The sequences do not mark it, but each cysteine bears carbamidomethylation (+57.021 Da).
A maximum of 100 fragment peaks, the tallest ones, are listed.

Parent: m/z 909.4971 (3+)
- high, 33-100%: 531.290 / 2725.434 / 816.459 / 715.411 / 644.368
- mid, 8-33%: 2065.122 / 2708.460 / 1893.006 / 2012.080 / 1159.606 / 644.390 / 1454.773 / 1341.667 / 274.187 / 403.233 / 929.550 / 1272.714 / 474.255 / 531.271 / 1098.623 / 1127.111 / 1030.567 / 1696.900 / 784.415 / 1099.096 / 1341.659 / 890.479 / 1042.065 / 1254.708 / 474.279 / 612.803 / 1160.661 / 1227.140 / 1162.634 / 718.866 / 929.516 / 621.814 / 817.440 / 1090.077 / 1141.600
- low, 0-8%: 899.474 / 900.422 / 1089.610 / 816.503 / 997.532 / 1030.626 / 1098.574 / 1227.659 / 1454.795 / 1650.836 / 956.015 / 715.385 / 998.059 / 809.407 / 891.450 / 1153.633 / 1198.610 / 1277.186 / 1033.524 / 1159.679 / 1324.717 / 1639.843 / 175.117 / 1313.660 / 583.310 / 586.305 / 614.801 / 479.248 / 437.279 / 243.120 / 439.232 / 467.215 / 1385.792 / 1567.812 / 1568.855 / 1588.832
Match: ISGSLHM[+15.9949]TVQTAVLIETLTALGAEVR
Posterior probability: 99%
Elemental formula: C118H204N32O39S
Calculated mass: 2725.4684 Da
Observed mass: 2725.469 Da
Assigned peaks: y1 (175.12), y2 (274.19), y3 (403.23), y5 (531.29), b12-18(2+) (612.80), b12(2+) (621.81), y6 (644.37), y7 (715.41), b15(2+) (784.42), y8 (816.46), b17-18(2+) (890.48), b17(2+) (899.47), y9 (929.55), b18(2+) (956.02), b19-18(2+) (997.53), b20(2+) (1042.07), b21-18(2+) (1089.61), b21-17(2+) (1090.08), b22(2+) (1127.11), y11-18 (1141.60), b23-18(2+) (1153.63), b23(2+) (1162.63), b24(2+) (1227.14), y12-18 (1254.71), y12 (1272.71), b13 (1341.67), y13 (1385.79), b14 (1454.77), b16 (1696.90), b18-18 (1893.01), b19 (2012.08), b20-18 (2065.12)

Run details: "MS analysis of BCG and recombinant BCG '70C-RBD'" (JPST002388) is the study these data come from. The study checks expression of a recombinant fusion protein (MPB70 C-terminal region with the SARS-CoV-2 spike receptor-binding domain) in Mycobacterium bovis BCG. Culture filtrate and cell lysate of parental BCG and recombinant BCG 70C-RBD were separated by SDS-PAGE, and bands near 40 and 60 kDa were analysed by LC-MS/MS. Sample details: organism: Mycobacterium bovis BCG; medium: Sauton medium; extract: SDS-PAGE gel band, in-gel trypsin digest. Enzyme used for proteolysis: trypsin. For these measurements the instrument was TripleTOF 5600.